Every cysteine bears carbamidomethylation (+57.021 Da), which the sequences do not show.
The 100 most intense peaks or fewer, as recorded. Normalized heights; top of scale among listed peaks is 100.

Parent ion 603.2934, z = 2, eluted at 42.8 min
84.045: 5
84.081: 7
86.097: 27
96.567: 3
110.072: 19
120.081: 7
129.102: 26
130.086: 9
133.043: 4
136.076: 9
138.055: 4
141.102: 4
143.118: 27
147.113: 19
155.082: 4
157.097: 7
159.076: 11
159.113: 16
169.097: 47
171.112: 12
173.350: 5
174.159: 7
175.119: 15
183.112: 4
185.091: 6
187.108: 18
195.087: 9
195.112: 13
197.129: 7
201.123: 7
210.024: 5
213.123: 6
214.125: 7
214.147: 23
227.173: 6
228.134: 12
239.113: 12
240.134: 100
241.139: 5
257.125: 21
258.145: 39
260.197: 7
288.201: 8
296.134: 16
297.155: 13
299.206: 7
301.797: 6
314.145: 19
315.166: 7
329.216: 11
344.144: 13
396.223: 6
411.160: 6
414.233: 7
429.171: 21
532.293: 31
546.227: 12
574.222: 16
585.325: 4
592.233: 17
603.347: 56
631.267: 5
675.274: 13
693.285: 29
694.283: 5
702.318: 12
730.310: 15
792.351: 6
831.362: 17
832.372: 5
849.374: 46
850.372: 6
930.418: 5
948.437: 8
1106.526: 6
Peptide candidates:
1) VASLEDSEGYK(+8.01) | low
2) VGSVLQEGCEK | very low
What each peak is (best match): 240.134: b3-H2O | 258.145: b3 | 143.118: a2 | 86.097: imm. L/I | 831.362: b8 | 702.318: b7 | 171.112: b2 | 136.076: imm. Y | 948.437: y8 | 1106.526: y10 | 832.372: b8 iso1 | 930.418: y8-H2O | 241.139: b3-H2O iso1 | 84.045: imm. E-H2O

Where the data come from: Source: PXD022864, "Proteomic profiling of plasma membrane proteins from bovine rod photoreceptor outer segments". The study's record names Bos taurus and Mus musculus. Sample details: material: retina serial section; section number: 4. Protease: trypsin. Recorded with HCD fragmentation (instrument: Q Exactive HF).